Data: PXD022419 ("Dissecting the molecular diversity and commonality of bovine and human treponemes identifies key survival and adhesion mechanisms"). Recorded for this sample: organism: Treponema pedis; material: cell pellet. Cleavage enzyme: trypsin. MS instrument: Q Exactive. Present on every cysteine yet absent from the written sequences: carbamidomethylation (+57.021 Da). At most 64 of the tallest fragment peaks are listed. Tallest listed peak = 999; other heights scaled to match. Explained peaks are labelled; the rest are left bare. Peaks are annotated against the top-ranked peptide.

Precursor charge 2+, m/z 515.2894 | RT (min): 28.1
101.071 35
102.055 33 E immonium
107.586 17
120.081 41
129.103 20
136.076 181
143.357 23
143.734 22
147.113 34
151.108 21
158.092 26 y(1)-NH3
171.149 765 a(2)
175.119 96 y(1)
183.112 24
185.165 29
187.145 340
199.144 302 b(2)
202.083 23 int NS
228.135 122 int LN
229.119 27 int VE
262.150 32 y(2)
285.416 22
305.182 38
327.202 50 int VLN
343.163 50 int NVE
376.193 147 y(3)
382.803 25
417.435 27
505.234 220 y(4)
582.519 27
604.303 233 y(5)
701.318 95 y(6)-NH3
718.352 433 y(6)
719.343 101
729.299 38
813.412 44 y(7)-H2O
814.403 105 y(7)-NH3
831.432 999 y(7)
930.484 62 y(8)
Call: VVLNVENSR
Match confidence: almost certain
Modified residues: none
Elemental formula: C43H76N14O15
Theoretical neutral mass: 1028.5615 Da
Precursor mass error: +2.7 ppm
Share of listed intensity explained: 78%
Bond coverage: 8 of 8
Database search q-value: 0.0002
Neutral mass: 1028.564 Da
Residues the ladder does not order: none